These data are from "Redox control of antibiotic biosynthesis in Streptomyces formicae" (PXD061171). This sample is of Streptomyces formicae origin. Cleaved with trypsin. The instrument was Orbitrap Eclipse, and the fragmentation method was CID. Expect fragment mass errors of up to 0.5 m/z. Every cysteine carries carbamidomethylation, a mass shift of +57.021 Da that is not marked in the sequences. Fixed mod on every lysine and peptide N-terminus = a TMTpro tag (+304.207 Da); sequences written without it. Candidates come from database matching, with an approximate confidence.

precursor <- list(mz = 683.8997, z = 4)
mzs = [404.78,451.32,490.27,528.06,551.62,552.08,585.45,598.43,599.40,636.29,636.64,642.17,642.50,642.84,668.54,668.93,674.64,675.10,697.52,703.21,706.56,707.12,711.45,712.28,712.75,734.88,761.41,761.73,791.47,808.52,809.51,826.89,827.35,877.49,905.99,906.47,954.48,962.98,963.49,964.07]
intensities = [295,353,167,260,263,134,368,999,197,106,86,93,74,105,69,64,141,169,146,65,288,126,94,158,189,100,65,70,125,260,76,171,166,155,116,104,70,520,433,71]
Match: NLPEYDKLATGNPIFK (99%)
Chemical formula: C108[13C]21H205N23[15N]6O34
Precursor mass error: -1.2 ppm
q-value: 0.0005
Measured neutral mass: 2731.570 Da
Ion assignments:
451.32	y1 +K
598.43	y2 +F
711.45	y3 +I
808.52	y4 +P
404.78	y4²⁺
490.27	y6²⁺ +GN
826.89	b9²⁺
877.49	b10²⁺ +T
905.99	b11²⁺ +G
962.98	b12²⁺ +N
734.88	b7²⁺ or y14³⁺
791.47	b8²⁺ or y4-NH3
599.40	y2 iso1
809.51	y4 iso1